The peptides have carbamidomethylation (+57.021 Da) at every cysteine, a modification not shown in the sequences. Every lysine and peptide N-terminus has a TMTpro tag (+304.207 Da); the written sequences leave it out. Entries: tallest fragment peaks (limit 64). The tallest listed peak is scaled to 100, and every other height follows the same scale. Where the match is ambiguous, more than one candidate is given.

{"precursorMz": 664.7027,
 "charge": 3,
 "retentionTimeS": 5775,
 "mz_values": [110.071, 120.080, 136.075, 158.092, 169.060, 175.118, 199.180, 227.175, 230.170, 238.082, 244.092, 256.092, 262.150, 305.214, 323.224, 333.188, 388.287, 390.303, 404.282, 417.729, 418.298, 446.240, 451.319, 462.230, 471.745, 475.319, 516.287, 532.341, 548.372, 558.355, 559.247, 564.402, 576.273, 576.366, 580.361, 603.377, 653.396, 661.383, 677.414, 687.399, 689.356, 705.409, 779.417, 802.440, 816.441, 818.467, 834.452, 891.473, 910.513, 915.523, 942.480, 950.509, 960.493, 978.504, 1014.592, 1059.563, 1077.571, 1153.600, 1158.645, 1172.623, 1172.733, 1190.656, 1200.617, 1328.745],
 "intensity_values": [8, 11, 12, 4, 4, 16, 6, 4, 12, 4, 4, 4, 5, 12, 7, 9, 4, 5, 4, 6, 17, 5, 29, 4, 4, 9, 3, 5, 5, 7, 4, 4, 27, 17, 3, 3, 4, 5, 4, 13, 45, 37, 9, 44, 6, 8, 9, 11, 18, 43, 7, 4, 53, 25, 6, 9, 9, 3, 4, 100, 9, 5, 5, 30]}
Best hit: LGTEEGSVLLLNEASR - 99%
PTMs: only the fixed ones
Theoretical neutral mass: 1991.0860 Da
Explained intensity: 59%
Backbone bonds with an ion: 15 of 15
Species: Mus musculus
Neutral mass: 1991.086 Da
Fragment assignments: 158.092 [y1-NH3]; 175.118 [y1]; 199.180 [internal-LL-CO]; 227.175 [internal-LL]; 244.092 [internal-NE]; 262.150 [y2]; 305.214 [whole tag]; 333.188 [y3]; 390.303 [a1]; 418.298 [b1]; 462.230 [y4]; 475.319 [b2]; 548.372 [a3]; 558.355 [b3-H2O]; 559.247 [y5-NH3]; 576.273 [y5]; 576.366 [b3]; 677.414 [a4]; 687.399 [b4-H2O]; 689.356 [y6]; 705.409 [b4]; 802.440 [y7]; 816.441 [b5-H2O]; 834.452 [b5]; 891.473 [b6]; 915.523 [y8]; 950.509 [a7]; 960.493 [b7-H2O]; 978.504 [b7]; 1014.592 [y9]; 1059.563 [b8-H2O]; 1077.571 [b8]; 1158.645 [y11]; 1190.656 [b9]

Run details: The specimen is from Mus musculus. Sample details: material: chondrocytes; extract: total protein (unenriched); fraction: 12. Protease: trypsin. The spectra were recorded on Orbitrap Fusion Lumos.